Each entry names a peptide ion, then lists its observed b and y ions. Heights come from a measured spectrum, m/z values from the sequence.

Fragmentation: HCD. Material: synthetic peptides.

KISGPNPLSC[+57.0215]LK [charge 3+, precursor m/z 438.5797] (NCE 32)
(147.113 11%) "y1+"; (242.186 7%) "b2+"; (260.197 17%) "y2+"; (299.171 3%) "b6++"
(329.218 5%) "b3+"; (347.698 1%) "b7++"; (359.202 45%) "y6++"; (386.240 60%) "b4+"
(420.228 13%) "y3+"; (483.293 13%) "b5+"; (507.260 100%) "y4+"; (597.336 77%) "b6+"
(620.344 48%) "y5+"; (717.396 69%) "y6+"; (831.439 3%) "y7+"

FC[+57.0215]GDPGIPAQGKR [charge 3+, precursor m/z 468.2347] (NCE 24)
(175.119 2%) "y1+"; (244.651 1%) "y4++"; (280.169 1%) "y5++"; (303.214 1%) "y2+"
(308.106 14%) "b2+"; (328.696 100%) "y6++"; (360.235 3%) "y3+"; (365.128 1%) "b3+"
(385.238 1%) "y7++"; (413.748 1%) "y8++"; (462.275 53%) "y9++"; (480.155 12%) "b4+"
(488.294 8%) "y4+"; (519.788 2%) "y10++"; (548.299 28%) "y11++"; (559.331 8%) "y5+"
(577.208 1%) "b5+"; (628.314 17%) "y12++"; (634.229 44%) "b6+"; (656.384 82%) "y6+"
(747.313 27%) "b7+"; (769.468 1%) "y7+"; (826.489 1%) "y8+"; (915.403 1%) "b9+"
(923.542 2%) "y9+"

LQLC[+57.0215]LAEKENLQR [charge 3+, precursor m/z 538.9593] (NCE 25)
(175.119 1%) "y1+"; (242.150 20%) "b2+"; (303.178 1%) "y2+"; (355.234 2%) "b3+"
(394.225 1%) "y6++"; (416.262 1%) "y3+"; (458.746 1%) "y7++"; (494.265 4%) "y8++"
(515.265 1%) "b4+"; (530.305 1%) "y4+"; (543.287 1%) "b9++"; (550.807 5%) "y9++"
(628.349 1%) "b5+"; (630.822 24%) "y10++"; (659.347 2%) "y5+"; (687.364 100%) "y11++"
(751.393 18%) "y12++"; (787.442 2%) "y6+"; (828.428 1%) "b7+"; (916.485 1%) "y7+"
(987.522 2%) "y8+"; (1100.606 1%) "y9+"

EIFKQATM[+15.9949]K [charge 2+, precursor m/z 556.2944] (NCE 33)
(147.113 38%) "y1+"; (243.134 66%) "b2+"; (294.148 31%) "y2+"; (361.697 19%) "y6++"
(390.202 7%) "b3+"; (395.196 32%) "y3+"; (435.231 76%) "y7++"; (466.233 37%) "y4+"
(491.773 18%) "y8++"; (518.297 5%) "b4+"; (594.292 61%) "y5+"; (646.356 10%) "b5+"
(717.393 8%) "b6+"; (722.387 60%) "y6+"; (818.441 7%) "b7+"; (869.455 100%) "y7+"
(965.476 3%) "b8+"; (982.539 3%) "y8+"